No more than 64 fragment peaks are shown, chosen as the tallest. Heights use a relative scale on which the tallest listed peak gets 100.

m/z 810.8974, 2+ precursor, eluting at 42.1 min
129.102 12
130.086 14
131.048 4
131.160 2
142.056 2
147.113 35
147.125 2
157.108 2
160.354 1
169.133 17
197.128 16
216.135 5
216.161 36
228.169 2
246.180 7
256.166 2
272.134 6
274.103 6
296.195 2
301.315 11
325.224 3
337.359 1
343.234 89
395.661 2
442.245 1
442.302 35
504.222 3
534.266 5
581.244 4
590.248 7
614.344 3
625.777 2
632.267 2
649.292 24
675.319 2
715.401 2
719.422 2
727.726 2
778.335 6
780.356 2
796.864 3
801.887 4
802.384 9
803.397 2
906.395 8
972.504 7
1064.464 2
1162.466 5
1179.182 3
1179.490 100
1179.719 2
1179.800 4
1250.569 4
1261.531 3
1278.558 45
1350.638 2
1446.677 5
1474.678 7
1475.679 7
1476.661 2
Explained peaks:
147.113: y1
246.180: y2
343.234: y3
442.302: y4
614.344: y6
715.401: y7
972.504: y9
272.134: b2
534.266: b4
649.292: b5
778.335: b6
906.395: b7
504.222: b8²⁺
1064.464: b9
1179.490: b10
590.248: b10²⁺
1278.558: b11
1474.678: b13
129.102: y1-H2O
130.086: y1-NH3
228.169: y2-H2O
325.224: y3-H2O
1446.677: y13-H2O
632.267: b5-NH3
1162.466: b10-NH3
581.244: b10-H2O²⁺
1261.531: b11-NH3
1250.569: a11
801.887: p-H2O²⁺
802.384: p-NH3²⁺
169.133: internal-VP-CO
197.128: internal-VP
274.103: internal-TGD
296.195: internal-VPV
1475.679: b13 isotope
Match: RDYVDEQTGDVPVK
Reliability: very strong
Mods: none; Formula: C69H109N19O26; Precursor error: +0.7 ppm; Share of listed intensity explained: 84%; Bond coverage: 11 of 13; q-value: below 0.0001; Source protein: Syndetin (Vps50, Q8CI71); Measured neutral mass: 1619.780 Da

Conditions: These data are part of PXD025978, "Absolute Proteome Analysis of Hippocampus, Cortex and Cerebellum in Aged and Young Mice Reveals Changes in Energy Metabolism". In terms of species, the sample is from Mus musculus. Sample details: strain: C57BL/10J; extract: SDS lysate, MED FASP LysC and trypsin digest. Peptides were produced with trypsin as the protease. Mass spectrometer: Q Exactive HF. Fragmentation method: HCD.